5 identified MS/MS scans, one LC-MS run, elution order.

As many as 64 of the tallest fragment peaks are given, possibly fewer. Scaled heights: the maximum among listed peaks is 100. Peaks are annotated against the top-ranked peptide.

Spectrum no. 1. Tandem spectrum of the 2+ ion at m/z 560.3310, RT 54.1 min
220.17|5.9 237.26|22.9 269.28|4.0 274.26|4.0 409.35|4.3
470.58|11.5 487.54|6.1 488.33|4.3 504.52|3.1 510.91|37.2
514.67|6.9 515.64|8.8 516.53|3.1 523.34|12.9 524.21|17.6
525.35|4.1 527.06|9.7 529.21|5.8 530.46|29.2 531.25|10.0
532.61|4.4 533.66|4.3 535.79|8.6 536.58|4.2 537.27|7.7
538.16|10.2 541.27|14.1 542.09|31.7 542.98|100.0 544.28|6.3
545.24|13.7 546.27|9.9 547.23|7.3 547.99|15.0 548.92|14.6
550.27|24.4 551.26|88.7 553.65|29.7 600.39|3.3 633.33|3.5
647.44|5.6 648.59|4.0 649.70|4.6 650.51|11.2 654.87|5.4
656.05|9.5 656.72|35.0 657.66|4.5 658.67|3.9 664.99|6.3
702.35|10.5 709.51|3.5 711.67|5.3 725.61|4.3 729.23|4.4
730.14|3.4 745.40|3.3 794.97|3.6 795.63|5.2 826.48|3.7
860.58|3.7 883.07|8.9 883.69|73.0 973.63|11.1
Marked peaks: 551.26 -> precursor-18^2 | 883.69 -> y8 | 510.91 -> y9^2 | 237.26 -> b2 | 470.58 -> y4 | 650.51 -> b6 | 973.63 -> b9 | 537.27 -> b5 | 711.67 -> y6 | 409.35 -> b4 | 860.58 -> b8
Match: VHGDQLPLIK
Reliability: very high
Mass error: +2.4 ppm; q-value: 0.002; Stretches of unproven order: G3-D4, P7-L8

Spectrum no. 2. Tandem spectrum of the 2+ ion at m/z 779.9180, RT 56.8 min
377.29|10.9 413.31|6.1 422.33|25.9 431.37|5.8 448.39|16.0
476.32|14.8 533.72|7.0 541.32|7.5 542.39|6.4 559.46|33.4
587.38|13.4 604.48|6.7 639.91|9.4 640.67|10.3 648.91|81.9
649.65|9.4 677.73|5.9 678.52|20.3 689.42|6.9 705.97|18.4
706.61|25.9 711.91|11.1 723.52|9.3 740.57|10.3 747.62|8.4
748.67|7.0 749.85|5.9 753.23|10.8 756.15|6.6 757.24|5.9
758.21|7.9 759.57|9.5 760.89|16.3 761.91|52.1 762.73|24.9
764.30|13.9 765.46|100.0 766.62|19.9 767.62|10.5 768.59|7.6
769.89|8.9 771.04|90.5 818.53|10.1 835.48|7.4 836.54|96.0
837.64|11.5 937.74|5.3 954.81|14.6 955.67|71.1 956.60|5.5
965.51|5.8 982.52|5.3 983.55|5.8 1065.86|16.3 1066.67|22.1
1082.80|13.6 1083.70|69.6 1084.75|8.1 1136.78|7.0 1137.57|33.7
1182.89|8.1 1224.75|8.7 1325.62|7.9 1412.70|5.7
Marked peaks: 771.04 -> precursor-18^2 | 648.91 -> y12^2 | 955.67 -> y9 | 1083.70 -> y10 | 706.61 -> y13^2 | 1066.67 -> y10-17 | 448.39 -> a4 | 476.32 -> b4 | 587.38 -> b5-17 | 377.29 -> b3 | 1084.75 -> y10 M+1 | 1182.89 -> y11 | 1325.62 -> b12 | 689.42 -> a6 | 604.48 -> b5 | 1412.70 -> b13 | 956.60 -> y9 M+1 | 937.74 -> y9-18
Match: FDNVQLASLHSISK
Reliability: very high
Mass error: +4.1 ppm; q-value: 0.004; Stretches of unproven order: L6-I12

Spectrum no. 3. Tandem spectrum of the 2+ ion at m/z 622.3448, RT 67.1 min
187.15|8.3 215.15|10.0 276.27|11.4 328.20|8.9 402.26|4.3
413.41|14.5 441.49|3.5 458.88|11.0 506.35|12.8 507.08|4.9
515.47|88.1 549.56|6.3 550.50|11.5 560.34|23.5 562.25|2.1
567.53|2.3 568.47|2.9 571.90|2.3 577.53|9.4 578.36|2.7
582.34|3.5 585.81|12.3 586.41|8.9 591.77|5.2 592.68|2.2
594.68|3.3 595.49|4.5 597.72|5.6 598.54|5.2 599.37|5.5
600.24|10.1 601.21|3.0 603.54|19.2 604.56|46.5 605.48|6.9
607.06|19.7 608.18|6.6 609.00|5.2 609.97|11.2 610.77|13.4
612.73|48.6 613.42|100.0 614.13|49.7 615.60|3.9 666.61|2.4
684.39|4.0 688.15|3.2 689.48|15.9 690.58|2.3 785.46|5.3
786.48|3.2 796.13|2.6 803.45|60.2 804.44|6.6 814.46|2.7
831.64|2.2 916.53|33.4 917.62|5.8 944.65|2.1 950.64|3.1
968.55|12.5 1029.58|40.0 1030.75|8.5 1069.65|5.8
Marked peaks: 613.42 -> precursor-18^2 | 515.47 -> y8^2 | 803.45 -> y6 | 1029.58 -> y8 | 916.53 -> y7 | 560.34 -> y4 | 689.48 -> y5 | 413.41 -> a4 or y3 | 506.35 -> y8-18^2 | 968.55 -> b8 | 276.27 -> y2 | 458.88 -> y7^2 | 215.15 -> b2 | 328.20 -> b3 | 1030.75 -> y8 M+1 | 187.15 -> a2 | 804.44 -> y6 M+1 | 1069.65 -> b9 | 917.62 -> y7 M+1 | 785.46 -> y6-18 | 402.26 -> y6^2 | 684.39 -> b6 | 441.49 -> b4 | 950.64 -> b8-18 | 814.46 -> b7-17 | 571.90 -> y9^2 | 690.58 -> y5 M+1 | 831.64 -> b7
Match: TILLNEFHTR
Reliability: very high
Mass error: +2.4 ppm; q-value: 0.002; Stretches of unproven order: none

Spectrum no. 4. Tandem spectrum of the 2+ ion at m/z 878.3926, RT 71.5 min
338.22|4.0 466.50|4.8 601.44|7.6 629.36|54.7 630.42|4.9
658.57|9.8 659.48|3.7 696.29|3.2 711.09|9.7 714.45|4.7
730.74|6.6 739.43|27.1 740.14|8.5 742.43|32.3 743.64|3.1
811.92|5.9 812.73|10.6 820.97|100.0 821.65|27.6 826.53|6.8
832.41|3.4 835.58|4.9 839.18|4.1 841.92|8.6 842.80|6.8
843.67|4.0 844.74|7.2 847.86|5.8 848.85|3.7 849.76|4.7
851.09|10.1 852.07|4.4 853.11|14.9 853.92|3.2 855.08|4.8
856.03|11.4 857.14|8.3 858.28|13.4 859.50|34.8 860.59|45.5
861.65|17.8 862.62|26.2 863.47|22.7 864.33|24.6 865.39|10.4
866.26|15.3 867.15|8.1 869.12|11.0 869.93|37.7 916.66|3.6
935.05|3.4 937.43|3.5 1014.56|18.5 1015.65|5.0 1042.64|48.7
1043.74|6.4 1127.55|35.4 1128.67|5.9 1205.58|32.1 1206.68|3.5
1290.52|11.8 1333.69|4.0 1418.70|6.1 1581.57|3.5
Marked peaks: 820.97 -> y12^2 | 629.36 -> y4 | 1042.64 -> y7 | 1127.55 -> b9 | 742.43 -> y5 | 1205.58 -> y8 | 739.43 -> y11^2 | 1014.56 -> b8 | 1290.52 -> b10 | 711.09 -> y10^2 | 1043.74 -> y7 M+1 | 1418.70 -> b11 | 811.92 -> y12-18^2 | 1128.67 -> b9 M+1 | 1015.65 -> b8 M+1 | 630.42 -> y4 M+1 | 714.45 -> b6 | 338.22 -> y2 | 1333.69 -> y9 | 1206.68 -> y8 M+1 | 1581.57 -> b12 | 696.29 -> b6-18
Match: DYGSQYYHIYQYR
Reliability: very high
Mass error: +1.0 ppm; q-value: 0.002; Stretches of unproven order: Y7-H8

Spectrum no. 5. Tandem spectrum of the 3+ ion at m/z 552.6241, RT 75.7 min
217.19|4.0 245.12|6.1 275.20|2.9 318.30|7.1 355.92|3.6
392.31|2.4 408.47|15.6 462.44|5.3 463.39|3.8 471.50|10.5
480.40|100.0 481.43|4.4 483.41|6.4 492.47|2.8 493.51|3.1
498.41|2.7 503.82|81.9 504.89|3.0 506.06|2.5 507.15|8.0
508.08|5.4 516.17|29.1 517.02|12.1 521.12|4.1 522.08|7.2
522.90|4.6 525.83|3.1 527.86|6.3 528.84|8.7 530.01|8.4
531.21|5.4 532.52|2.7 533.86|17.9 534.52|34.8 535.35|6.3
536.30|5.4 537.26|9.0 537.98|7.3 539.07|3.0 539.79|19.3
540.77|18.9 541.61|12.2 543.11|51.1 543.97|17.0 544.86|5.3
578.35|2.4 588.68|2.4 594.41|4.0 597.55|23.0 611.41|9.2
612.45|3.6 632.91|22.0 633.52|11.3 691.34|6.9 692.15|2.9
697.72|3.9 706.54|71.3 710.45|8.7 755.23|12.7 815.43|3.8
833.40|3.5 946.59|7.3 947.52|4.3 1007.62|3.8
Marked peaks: 503.82 -> y14^3 | 706.54 -> y13^2 | 597.55 -> y11^2 | 632.91 -> y12^2 | 539.79 -> y10^2 | 408.47 -> b8-18^2 | 755.23 -> y14^2 | 471.50 -> y13^3 | 611.41 -> y5 | 710.45 -> y6 | 946.59 -> b9 | 483.41 -> y4 | 245.12 -> b2 | 947.52 -> b9 M+1 | 217.19 -> a2 | 1007.62 -> y9 | 612.45 -> y5 M+1 | 833.40 -> b8 | 275.20 -> y2 | 578.35 -> b5 | 392.31 -> b3
Match: FPFADAPSIVQAHQK
Reliability: very high
Mass error: +2.2 ppm; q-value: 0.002; Stretches of unproven order: P7-S8, A12-H13, Q14-K15

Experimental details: The analysed material came from Saccharomyces cerevisiae. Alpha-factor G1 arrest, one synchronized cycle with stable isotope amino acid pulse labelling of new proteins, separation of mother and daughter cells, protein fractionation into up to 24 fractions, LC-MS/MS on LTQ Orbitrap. Conditions of this sample: material: mother cells; treatment: alpha-factor synchronization; time: one cell cycle after G1 release; fraction: fraction 15. Digestion was done with trypsin. MS instrument: LTQ Orbitrap. Low-resolution MS/MS; allow 0.5 m/z on fragment masses.